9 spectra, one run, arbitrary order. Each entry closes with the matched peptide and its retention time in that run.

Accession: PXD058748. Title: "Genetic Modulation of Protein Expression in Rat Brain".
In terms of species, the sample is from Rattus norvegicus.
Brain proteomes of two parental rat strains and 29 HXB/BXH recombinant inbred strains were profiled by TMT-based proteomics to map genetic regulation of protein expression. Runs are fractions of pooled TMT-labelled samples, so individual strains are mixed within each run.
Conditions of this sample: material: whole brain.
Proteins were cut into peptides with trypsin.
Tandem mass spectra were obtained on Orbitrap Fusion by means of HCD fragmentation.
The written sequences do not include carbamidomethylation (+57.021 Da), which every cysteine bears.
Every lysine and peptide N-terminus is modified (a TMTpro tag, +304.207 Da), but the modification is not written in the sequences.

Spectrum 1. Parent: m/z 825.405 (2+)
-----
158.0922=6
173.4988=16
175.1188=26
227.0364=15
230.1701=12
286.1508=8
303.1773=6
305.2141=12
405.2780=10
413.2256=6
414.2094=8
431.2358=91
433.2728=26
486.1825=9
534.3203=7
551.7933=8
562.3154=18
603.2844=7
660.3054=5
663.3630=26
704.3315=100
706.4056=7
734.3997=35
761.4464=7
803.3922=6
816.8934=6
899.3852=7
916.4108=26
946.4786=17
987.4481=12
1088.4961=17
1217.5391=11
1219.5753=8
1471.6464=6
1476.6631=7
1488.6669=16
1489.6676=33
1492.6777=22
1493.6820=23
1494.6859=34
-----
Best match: QETAPDTGDQQR [99%]
Fragment matches:
  158.0922 y1-NH3
  175.1188 y1
  286.1508 y2-NH3
  303.1773 y2
  305.2141 whole tag
  405.2780 a1
  413.2256 y3-H2O
  414.2094 y3-NH3
  431.2358 y3
  433.2728 b1
  486.1825 PDTGD internal
  534.3203 a2
  562.3154 b2
  603.2844 y5
  663.3630 b3
  704.3315 y6
  706.4056 a4
  734.3997 b4
  816.8934 precursor-NH3^2+
  899.3852 y8-NH3
  916.4108 y8
  946.4786 b6
  987.4481 y9
  1088.4961 y10
  1217.5391 y11
  1219.5753 b9
Elution time: 12.6 minutes

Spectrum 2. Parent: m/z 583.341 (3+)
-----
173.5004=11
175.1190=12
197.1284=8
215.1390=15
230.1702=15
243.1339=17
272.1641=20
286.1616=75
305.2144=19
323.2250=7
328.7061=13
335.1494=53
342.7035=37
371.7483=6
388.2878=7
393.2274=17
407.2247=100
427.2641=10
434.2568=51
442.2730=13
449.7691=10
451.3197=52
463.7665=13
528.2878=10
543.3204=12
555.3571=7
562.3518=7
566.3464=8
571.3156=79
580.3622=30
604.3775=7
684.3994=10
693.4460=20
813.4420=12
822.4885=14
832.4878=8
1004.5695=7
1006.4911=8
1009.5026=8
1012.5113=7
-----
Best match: EHLEIELEK [99%]
Fragment matches:
  215.1390 LE-CO internal
  243.1339 LE internal
  286.1616 b2^2+
  305.2144 whole tag
  342.7035 b3^2+
  407.2247 b4^2+
  434.2568 b1
  451.3197 y1
  463.7665 b5^2+
  528.2878 b6^2+
  543.3204 a2
  562.3518 y2-H2O
  571.3156 b2
  580.3622 y2
  684.3994 b3
  693.4460 y3
  813.4420 b4
  822.4885 y4
Elution time: 58.2 minutes

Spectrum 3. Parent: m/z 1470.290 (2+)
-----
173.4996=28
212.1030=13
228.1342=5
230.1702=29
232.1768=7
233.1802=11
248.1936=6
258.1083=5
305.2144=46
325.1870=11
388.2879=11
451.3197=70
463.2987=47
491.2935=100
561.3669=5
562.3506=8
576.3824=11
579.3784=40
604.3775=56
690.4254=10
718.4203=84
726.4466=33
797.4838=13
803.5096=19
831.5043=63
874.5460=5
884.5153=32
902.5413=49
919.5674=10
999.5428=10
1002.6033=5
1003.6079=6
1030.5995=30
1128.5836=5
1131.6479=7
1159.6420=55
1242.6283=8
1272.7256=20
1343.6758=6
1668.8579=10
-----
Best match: WLNLAQELPNITNEDSAFQK [99%]
Fragment matches:
  212.1030 PN internal
  228.1342 LN internal
  258.1083 QE internal
  305.2144 whole tag
  325.1870 LPN internal
  451.3197 y1
  463.2987 a1
  491.2935 b1
  561.3669 y2-H2O
  562.3506 y2-NH3
  576.3824 a2
  579.3784 y2
  604.3775 b2
  690.4254 a3
  718.4203 b3
  726.4466 y3
  797.4838 y4
  803.5096 a4
  831.5043 b4
  874.5460 a5
  884.5153 y5
  902.5413 b5
  999.5428 y6
  1002.6033 a6
  1003.6079 a6 isotope
  1030.5995 b6
  1128.5836 y7
  1131.6479 a7
  1159.6420 b7
  1242.6283 y8
  1272.7256 b8
  1343.6758 y9
Elution time: 96.8 minutes

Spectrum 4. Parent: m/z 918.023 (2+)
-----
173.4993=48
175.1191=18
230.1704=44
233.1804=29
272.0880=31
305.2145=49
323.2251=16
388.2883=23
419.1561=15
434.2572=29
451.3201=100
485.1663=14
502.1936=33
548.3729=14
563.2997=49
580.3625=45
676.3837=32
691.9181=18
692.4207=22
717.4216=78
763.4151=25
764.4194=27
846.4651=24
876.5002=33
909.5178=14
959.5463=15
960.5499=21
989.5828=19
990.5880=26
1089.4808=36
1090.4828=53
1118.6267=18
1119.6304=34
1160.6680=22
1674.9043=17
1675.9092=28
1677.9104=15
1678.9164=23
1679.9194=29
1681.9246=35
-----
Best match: EEISLLEHEK [99%]
Fragment matches:
  305.2145 whole tag
  434.2572 b1
  451.3201 y1
  563.2997 b2
  580.3625 y2
  676.3837 b3
  717.4216 y3
  763.4151 b4
  846.4651 y4
  876.5002 b5
  909.5178 precursor-NH3^2+
  959.5463 y5
  989.5828 b6
  1118.6267 b7
Elution time: 60.9 minutes

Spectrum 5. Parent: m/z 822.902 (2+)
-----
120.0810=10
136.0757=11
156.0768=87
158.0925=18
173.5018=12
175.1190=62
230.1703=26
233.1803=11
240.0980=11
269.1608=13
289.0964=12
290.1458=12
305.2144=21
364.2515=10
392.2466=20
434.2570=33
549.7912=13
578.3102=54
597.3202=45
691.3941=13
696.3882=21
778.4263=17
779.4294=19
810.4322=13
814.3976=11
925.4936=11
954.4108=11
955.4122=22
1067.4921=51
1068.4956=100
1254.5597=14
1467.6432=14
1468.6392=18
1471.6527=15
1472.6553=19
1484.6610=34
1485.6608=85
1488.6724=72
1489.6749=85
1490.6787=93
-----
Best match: SADLSFCQQER [99%]
Fragment matches:
  120.0810 immonium F
  158.0925 y1-NH3
  175.1190 y1
  305.2144 whole tag
  364.2515 a1
  392.2466 b1
  578.3102 b3
  691.3941 b4
  778.4263 b5
  925.4936 b6
  954.4108 y7
  1067.4921 y8
Elution time: 35.4 minutes

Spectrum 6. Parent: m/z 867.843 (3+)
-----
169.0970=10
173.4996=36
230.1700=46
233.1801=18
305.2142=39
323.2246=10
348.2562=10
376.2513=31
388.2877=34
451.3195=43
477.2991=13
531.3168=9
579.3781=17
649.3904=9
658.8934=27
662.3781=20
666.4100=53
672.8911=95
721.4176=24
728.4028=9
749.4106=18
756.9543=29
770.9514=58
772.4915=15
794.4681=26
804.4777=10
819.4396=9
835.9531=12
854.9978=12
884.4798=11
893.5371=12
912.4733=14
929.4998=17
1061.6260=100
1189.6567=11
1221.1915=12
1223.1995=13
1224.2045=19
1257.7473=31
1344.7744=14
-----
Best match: ATGQSYKPVPAVQSQK [99%]
Fragment matches:
  169.0970 PA internal
  305.2142 whole tag
  348.2562 a1
  376.2513 b1
  451.3195 y1
  477.2991 b2
  531.3168 y7^2+
  579.3781 y2
  662.3781 b4
  666.4100 y3
  672.8911 b7^2+
  721.4176 b8^2+
  749.4106 b5
  770.9514 b9^2+
  794.4681 y4
  854.9978 b11^2+
  884.4798 a6
  893.5371 y5
  912.4733 b6
  1061.6260 y7
  1257.7473 y9
  1344.7744 b7
Elution time: 40.7 minutes

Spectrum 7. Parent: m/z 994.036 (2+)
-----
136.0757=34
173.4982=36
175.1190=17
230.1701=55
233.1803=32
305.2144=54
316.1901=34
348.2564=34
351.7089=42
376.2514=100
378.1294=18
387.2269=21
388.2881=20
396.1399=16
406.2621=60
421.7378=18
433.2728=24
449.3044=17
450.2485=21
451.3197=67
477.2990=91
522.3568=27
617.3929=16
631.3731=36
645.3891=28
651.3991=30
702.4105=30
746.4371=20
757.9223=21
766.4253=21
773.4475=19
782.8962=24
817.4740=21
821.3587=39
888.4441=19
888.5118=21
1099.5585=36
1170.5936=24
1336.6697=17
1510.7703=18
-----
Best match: ATPATAAGFEDEAK [99%]
Fragment matches:
  305.2144 whole tag
  348.2564 a1
  376.2514 b1
  449.3044 a2
  451.3197 y1
  477.2990 b2
  522.3568 y2
  617.3929 a4
  645.3891 b4
  651.3991 y3
  746.4371 b5
  766.4253 y4
  817.4740 b6
  888.5118 b7
  1099.5585 y7
  1170.5936 y8
  1336.6697 b11
  1510.7703 y12
Elution time: 47.4 minutes

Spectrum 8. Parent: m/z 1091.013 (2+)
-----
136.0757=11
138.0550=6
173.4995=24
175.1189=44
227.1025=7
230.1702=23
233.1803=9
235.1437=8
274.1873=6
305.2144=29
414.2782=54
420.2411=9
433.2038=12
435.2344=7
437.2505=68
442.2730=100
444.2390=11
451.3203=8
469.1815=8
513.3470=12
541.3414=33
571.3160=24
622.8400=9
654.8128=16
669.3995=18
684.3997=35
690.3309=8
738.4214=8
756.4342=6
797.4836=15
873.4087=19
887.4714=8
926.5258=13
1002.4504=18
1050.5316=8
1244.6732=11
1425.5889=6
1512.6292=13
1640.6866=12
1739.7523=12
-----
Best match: HVQSMYEEAYSDYVR [99%]
Fragment matches:
  136.0757 immonium Y
  175.1189 y1
  274.1873 y2
  305.2144 whole tag
  414.2782 a1
  437.2505 y3
  442.2730 b1
  513.3470 a2
  541.3414 b2
  654.8128 b8^2+
  669.3995 b3
  690.3309 b9^2+
  738.4214 b4-H2O
  756.4342 b4
  873.4087 y7
  887.4714 b5
  1002.4504 y8
  1050.5316 b6
  1425.5889 y11
  1512.6292 y12
  1640.6866 y13
  1739.7523 y14
Elution time: 62.7 minutes

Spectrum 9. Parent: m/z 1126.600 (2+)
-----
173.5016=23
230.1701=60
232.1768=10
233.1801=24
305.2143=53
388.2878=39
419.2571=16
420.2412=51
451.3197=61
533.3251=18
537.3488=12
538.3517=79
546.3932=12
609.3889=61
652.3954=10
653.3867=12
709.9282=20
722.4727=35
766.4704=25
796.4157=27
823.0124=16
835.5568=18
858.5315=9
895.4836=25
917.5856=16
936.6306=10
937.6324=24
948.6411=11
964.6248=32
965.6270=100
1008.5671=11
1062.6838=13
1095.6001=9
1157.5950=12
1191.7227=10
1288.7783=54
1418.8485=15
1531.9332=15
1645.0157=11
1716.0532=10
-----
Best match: NFTEVLSPNMYNSK [99%]
Fragment matches:
  305.2143 whole tag
  419.2571 b1
  451.3197 y1
  538.3517 y2
  652.3954 y3
  796.4157 b4
  895.4836 b5
  1008.5671 b6
  1095.6001 b7
  1157.5950 y7
Further peaks fit a co-eluting peptide: DLKPENLLLASK (2+, m/z 1127.20): b2 533.3251, y3 609.3889, y4 722.4727, y5 835.5568, y6 948.6411, b3 965.6270, b4 1062.6838, b5 1191.7227, y9 1288.7783, b7 1418.8485, b8 1531.9332, b9 1645.0157, b10 1716.0532
Elution time: 82.1 minutes